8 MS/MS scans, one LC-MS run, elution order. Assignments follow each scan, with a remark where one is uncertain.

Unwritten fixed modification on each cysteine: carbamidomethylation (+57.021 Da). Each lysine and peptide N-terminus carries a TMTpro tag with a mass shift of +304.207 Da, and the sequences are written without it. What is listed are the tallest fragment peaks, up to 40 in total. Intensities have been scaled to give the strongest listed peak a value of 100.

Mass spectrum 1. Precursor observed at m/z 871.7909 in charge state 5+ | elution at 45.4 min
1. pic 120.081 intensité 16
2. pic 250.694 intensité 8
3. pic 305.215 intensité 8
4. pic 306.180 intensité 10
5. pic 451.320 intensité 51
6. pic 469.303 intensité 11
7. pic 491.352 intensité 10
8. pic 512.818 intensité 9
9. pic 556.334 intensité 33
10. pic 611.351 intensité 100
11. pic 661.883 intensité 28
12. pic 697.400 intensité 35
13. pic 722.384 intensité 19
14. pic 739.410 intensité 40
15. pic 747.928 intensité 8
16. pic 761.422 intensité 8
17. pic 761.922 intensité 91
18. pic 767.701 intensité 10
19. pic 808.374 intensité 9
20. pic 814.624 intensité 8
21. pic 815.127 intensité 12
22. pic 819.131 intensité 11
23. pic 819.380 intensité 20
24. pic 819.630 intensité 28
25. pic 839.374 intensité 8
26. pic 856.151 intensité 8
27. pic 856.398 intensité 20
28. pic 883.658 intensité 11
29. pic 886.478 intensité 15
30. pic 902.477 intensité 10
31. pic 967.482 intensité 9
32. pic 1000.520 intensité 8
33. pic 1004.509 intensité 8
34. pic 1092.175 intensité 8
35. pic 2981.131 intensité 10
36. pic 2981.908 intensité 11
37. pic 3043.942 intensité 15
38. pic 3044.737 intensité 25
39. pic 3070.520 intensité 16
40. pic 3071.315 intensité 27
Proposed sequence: KAESSPNAEPSDEGNSREHS[Phospho]AGS[Phospho]CTNFQCK selected as M+1 (15%); alternatively KAESSPNAEPSDEGNS[Phospho]REHS[Phospho]AGSCTNFQCK selected as M+1 (10%); alternatively KAESSPNAEPS[Phospho]DEGNSREHS[Phospho]AGSCTNFQCK selected as M+1 (10%); alternatively KAESSPNAEPSDEGNSREHS[Phospho]AGSCT[Phospho]NFQCK selected as M+1 (10%)
The peaks do not settle the modification site.
Annotation (first sequence): {"611.351": "y(2)", "761.922": "b(9)^2", "451.320": "y(1)", "739.410": "y(3)", "697.400": "b(8)^2", "556.334": "b(5)^2", "661.883": "b(7)^2", "722.384": "y(3)-NH3", "120.081": "imm(F)", "886.478": "y(4)", "469.303": "b(3)^2", "306.180": "y(2)^2", "902.477": "b(12)-H2O^2", "512.818": "b(4)^2", "967.482": "b(13)-NH3^2", "1000.520": "y(5)", "1004.509": "b(14)^2", "305.215": "whole tag"}

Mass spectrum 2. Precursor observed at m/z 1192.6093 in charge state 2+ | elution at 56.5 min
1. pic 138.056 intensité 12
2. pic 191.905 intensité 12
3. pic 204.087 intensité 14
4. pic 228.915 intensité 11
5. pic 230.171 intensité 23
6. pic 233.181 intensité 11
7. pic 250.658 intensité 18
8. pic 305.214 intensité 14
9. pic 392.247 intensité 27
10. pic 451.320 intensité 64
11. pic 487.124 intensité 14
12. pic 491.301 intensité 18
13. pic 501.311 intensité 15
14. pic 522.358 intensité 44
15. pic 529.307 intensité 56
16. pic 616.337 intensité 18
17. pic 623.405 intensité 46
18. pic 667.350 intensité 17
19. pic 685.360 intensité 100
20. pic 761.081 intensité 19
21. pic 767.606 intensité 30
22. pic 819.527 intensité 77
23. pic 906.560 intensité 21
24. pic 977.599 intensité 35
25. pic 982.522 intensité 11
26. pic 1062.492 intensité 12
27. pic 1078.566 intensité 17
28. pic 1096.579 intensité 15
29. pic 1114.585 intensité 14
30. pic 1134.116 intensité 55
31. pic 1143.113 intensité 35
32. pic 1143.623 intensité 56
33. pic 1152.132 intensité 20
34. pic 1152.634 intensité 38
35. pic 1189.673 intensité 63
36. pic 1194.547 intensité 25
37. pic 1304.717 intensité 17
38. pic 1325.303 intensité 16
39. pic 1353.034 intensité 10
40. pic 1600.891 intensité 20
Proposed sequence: SHSS[Phospho]PSLNPDASPVTAK selected as M+1 (98%)
Molecular formula: C87[13C]14H166N23[15N]4O36P | Share of listed intensity explained: 66% | Organism: Mus musculus | Residues whose order the peaks leave open: P5-N8, P9-D10, P13-V14
Annotation: {"685.360": "b(4)-H3PO4", "819.527": "y(5)", "451.320": "y(1)", "1189.673": "y(9)", "1143.623": "prec-H3PO4^2 iso1", "529.307": "b(2)", "623.405": "y(3)", "522.358": "y(2)", "977.599": "y(7)", "1143.113": "prec-H3PO4^2", "392.247": "b(1)", "1194.547": "b(8)", "906.560": "y(6)", "1600.891": "y(13)", "616.337": "b(3)", "501.311": "a(2)", "1096.579": "b(8)-H3PO4", "305.214": "whole tag", "1062.492": "b(7)-H2O", "982.522": "b(7)-H3PO4"}

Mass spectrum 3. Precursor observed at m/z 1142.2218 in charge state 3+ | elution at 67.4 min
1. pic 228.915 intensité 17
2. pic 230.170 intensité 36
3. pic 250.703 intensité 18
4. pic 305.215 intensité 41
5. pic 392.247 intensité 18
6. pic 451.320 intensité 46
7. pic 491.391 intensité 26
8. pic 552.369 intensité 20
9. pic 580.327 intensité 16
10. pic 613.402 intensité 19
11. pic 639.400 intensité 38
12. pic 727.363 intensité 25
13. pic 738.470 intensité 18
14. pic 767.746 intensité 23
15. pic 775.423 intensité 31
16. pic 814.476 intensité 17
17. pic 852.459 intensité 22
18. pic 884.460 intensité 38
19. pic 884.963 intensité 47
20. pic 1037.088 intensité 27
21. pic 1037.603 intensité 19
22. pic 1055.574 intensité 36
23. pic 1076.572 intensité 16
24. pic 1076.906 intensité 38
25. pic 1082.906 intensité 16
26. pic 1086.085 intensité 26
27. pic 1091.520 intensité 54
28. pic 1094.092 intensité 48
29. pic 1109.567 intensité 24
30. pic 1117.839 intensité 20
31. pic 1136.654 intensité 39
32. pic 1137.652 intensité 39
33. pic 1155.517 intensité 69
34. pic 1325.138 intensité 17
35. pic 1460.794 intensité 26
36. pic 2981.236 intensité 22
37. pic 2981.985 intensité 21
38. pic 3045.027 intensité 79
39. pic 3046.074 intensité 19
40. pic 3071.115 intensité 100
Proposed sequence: STSM[Oxidation]PTDDPKT[Phospho]PTGS[Phospho]PATEVSTK selected as M+1 (80%); alternatively STSM[Oxidation]PTDDPKT[Phospho]PT[Phospho]GSPATEVSTK selected as M+1 (10%)
The peaks do not settle the modification site.
Organism: Mus musculus
Annotation (first sequence): {"1155.517": "b(8)", "1091.520": "b(8)-CH4SO", "884.963": "b(11)-H3PO4^2 iso1", "451.320": "y(1)", "305.215": "whole tag", "1137.652": "y(8) iso1", "1136.654": "y(8)", "884.460": "b(11)-H3PO4^2", "639.400": "y(3)", "1086.085": "y(15)-H3PO4^2", "1460.794": "y(12)-H3PO4", "727.363": "b(4)", "552.369": "y(2)", "392.247": "b(1)", "738.470": "y(4)", "580.327": "b(3)"}

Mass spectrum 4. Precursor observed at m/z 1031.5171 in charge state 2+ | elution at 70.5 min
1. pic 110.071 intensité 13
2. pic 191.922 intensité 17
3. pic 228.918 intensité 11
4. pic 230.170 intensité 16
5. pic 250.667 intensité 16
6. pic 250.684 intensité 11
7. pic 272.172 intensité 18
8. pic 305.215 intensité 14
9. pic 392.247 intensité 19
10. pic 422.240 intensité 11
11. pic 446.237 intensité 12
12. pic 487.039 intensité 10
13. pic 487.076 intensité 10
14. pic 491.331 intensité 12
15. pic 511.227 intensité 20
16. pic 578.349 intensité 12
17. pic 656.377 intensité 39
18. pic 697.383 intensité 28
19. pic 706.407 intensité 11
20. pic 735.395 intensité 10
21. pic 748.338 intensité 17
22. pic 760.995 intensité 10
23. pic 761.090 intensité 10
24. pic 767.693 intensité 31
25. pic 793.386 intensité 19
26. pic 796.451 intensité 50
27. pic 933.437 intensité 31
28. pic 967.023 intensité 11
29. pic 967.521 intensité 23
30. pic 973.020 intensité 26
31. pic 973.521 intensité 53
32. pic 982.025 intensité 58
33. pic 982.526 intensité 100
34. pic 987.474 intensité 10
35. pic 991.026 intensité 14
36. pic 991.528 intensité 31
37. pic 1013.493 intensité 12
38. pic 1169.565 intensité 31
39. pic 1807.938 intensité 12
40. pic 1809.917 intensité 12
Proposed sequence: SVSGASTGLSSS[Phospho]PLSSPR selected as M+1 (35%); alternatively SVSGAS[Phospho]TGLSSSPLSSPR selected as M+1 (30%); alternatively SVSGAST[Phospho]GLSSSPLSSPR selected as M+1 (10%); alternatively SVSGASTGLS[Phospho]SSPLSSPR selected as M+1 (5%)
The peaks do not settle the modification site.
Organism: Mus musculus
Annotation (first sequence): {"982.526": "prec-H3PO4^2 iso1", "982.025": "prec-H3PO4^2", "656.377": "y(6)", "392.247": "b(1)", "272.172": "y(2)", "305.215": "whole tag", "446.237": "y(4)", "578.349": "b(3)", "706.407": "b(5)"}

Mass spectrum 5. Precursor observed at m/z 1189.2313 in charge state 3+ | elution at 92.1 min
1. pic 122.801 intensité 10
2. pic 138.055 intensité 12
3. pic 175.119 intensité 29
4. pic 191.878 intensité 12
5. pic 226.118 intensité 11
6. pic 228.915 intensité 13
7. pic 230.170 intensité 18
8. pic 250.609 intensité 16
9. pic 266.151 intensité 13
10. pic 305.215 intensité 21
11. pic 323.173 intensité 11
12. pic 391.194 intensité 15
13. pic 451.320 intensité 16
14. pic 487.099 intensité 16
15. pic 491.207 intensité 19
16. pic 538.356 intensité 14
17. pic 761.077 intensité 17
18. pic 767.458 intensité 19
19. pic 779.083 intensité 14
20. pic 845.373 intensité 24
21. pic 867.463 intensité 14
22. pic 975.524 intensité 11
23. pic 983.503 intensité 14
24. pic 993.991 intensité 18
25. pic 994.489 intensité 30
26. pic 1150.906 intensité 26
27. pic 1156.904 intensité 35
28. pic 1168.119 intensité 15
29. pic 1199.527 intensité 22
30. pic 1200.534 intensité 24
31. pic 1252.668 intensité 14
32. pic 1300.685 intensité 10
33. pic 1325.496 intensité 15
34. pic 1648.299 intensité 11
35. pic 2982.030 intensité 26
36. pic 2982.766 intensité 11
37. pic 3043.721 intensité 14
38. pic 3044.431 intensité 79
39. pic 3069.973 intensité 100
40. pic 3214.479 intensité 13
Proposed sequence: FTIDSDAISAS[Phospho]SPEKEPQQ[Deamidated]PAGGGDTDR (35%); alternatively FTIDSDAISAS[Phospho]SPEKEPQ[Deamidated]QPAGGGDTDR (25%)
Annotation (first sequence): {"994.489": "y(16)^2 iso1", "175.119": "y(1)", "845.373": "y(9)", "1200.534": "y(12) iso1", "1199.527": "y(12)", "305.215": "whole tag", "993.991": "y(16)^2", "391.194": "y(3)", "983.503": "b(6)"}

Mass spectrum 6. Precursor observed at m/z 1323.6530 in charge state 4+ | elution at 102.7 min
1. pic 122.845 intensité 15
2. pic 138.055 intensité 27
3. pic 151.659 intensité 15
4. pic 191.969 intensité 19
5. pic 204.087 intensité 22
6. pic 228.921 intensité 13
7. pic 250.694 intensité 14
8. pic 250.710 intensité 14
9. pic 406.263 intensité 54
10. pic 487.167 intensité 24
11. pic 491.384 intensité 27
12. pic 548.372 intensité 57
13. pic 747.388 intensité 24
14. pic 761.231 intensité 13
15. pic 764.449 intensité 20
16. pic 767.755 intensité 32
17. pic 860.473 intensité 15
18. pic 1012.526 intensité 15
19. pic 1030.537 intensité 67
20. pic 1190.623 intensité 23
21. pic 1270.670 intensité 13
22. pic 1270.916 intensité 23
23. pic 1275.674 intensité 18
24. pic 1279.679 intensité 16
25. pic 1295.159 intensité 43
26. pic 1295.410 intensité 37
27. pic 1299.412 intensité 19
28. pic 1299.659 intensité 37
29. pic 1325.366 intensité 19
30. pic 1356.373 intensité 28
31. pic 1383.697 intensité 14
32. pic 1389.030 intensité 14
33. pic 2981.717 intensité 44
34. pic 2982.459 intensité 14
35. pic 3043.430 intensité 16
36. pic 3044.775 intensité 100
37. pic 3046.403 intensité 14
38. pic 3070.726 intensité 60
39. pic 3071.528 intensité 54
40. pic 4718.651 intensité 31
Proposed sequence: TPEDIST[Phospho]PPEGTKPCLQTPVTSERGS[Phospho]PIVQEPEEASEPK selected as M+1 (15%); alternatively TPEDIS[Phospho]TPPEGTKPCLQTPVTSERGS[Phospho]PIVQEPEEASEPK selected as M+1 (10%); alternatively TPEDIST[Phospho]PPEGTKPCLQT[Phospho]PVTSERGSPIVQEPEEASEPK selected as M+1 (5%); alternatively TPEDIS[Phospho]TPPEGTKPCLQT[Phospho]PVTSERGSPIVQEPEEASEPK selected as M+1 (5%)
The peaks do not settle the modification site.
Annotation (first sequence): {"1030.537": "b(7)-H3PO4", "548.372": "y(2)", "406.263": "b(1)", "747.388": "b(4)", "1190.623": "y(8)", "764.449": "y(4)", "860.473": "b(5)", "1012.526": "b(13)-H2O^2"}

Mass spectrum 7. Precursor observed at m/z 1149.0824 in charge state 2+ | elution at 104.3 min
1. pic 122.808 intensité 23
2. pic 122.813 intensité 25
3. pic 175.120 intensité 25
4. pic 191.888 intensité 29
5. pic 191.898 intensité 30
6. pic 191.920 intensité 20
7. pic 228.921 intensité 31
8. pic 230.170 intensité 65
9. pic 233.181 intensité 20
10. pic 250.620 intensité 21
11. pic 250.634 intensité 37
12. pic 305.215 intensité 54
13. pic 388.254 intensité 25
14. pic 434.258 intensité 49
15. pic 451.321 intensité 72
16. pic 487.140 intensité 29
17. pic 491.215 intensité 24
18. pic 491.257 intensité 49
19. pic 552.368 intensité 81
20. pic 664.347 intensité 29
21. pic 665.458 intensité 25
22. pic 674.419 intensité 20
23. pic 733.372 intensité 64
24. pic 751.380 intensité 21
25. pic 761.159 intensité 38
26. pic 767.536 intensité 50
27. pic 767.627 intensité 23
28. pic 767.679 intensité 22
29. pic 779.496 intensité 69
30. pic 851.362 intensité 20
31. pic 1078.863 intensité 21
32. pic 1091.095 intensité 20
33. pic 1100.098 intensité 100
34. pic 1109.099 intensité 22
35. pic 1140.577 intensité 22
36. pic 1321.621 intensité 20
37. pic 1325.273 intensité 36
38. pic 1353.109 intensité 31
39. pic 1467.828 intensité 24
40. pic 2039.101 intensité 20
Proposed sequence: ETESPS[Phospho]QEFVNITK (85%); alternatively ETES[Phospho]PSQEFVNITK (15%)
The peaks do not settle the modification site.
Molecular formula: C85[13C]14H160N19[15N]4O36P | Share of listed intensity explained: 43% | Organism: Mus musculus | Residues whose order the peaks leave open: T2-E3, P5-V10
Annotation (first sequence): {"1100.098": "prec-H3PO4^2", "552.368": "y(2)", "451.321": "y(1)", "779.496": "y(4)", "733.372": "b(4)-H2O", "305.215": "whole tag", "434.258": "b(1)", "664.347": "b(3)", "665.458": "y(3)", "1140.577": "prec-NH3^2", "751.380": "b(4)", "1321.621": "b(9)-H3PO4"}

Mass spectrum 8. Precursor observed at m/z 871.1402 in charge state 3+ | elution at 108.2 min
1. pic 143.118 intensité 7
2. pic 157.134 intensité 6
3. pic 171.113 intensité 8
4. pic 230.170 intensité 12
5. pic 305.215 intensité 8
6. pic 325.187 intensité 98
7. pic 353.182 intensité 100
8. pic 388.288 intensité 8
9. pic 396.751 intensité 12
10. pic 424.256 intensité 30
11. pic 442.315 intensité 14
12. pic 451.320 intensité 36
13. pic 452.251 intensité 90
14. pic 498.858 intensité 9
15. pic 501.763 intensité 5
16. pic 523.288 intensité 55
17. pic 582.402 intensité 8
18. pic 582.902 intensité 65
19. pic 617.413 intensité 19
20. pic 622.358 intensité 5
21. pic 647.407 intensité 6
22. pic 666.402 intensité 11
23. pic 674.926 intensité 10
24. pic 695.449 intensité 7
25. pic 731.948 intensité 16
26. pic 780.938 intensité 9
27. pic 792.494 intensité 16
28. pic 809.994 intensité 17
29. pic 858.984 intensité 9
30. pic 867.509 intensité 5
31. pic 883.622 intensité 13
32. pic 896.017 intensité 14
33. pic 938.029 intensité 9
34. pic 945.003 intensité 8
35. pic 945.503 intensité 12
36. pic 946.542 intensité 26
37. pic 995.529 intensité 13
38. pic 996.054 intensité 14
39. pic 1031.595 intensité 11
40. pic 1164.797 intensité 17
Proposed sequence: T[Phospho]FDPMAFNHPAIKK selected as M+2 (25%); alternatively T[Phospho]FDPMAFN[Deamidated]HPAIKK selected as M+1 (20%)
The 1 Da shift has two readings: isotope or deamidation.
Annotation (first sequence): {"582.902": "y(5)^2", "451.320": "y(1)", "1164.797": "y(5)", "442.315": "y(2)^2", "883.622": "y(2)", "498.858": "y(3)^2", "305.215": "whole tag"}

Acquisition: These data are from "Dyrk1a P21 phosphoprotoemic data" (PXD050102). Species: Mus musculus. The study characterises knock-in mice carrying a human autism-linked Dyrk1a frameshift mutation (I48K) and tests whether early chronic lithium treatment rescues their phenotypes. Whole-brain phospho-proteomes were compared between wild-type and mutant mice, vehicle- or lithium-treated, at postnatal day 21. Only two fraction runs are deposited, so each run likely holds several conditions. Digestion enzyme: trypsin. Mass spectrometer: Orbitrap Fusion. Fragmentation method: HCD.